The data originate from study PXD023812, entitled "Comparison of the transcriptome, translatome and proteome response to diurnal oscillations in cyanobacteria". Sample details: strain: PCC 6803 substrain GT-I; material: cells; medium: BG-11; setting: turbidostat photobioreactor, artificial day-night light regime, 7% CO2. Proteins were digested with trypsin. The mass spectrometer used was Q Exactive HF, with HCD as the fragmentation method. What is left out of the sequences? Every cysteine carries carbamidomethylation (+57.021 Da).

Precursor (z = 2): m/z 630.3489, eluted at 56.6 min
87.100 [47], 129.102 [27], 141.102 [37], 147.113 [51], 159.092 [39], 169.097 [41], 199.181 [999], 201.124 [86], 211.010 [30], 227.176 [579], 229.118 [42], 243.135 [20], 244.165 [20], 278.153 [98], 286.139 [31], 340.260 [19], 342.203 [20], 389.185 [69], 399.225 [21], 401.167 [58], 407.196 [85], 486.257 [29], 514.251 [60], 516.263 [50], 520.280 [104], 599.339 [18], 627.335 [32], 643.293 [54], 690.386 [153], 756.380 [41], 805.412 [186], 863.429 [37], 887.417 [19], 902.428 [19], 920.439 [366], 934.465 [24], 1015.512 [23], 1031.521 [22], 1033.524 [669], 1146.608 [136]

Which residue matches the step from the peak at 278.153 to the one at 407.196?
The match is glutamate (E): gap 129.043, residue mass 129.043.

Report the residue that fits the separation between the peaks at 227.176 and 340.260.
The gap comes to 113.084. The residue that fits is leucine or isoleucine (L/I), residue mass 113.084.

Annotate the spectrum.
ion	m/z
a2	199.181
y9	1033.524
b2	227.176
y8	920.439
y7	805.412
y6	690.386
y10	1146.608
y4	520.280
y2	278.153
int LD-CO	201.124
y3	407.196
y3-H2O	389.185
int LDDG	401.167
y1	147.113
int LD	229.118
b6	627.335
int DGL	286.139
y1-H2O	129.102
y9-H2O	1015.512
int DGLL	399.225
int LE	243.135
int LLD	342.203
y8-H2O	902.428
b3	340.260
a6	599.339

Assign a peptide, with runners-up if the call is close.
ILLDDGLLEMK, firm, 99%

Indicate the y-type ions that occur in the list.
y1, y2, y3, y4, y6, y7, y8, y9 and y10.

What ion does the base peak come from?
m/z 199.181 is identified as a2, representing the first 2 residues (IL), charge 1+, minus CO.

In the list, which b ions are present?
b2, b3 and b6.

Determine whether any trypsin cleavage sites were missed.
No missed sites.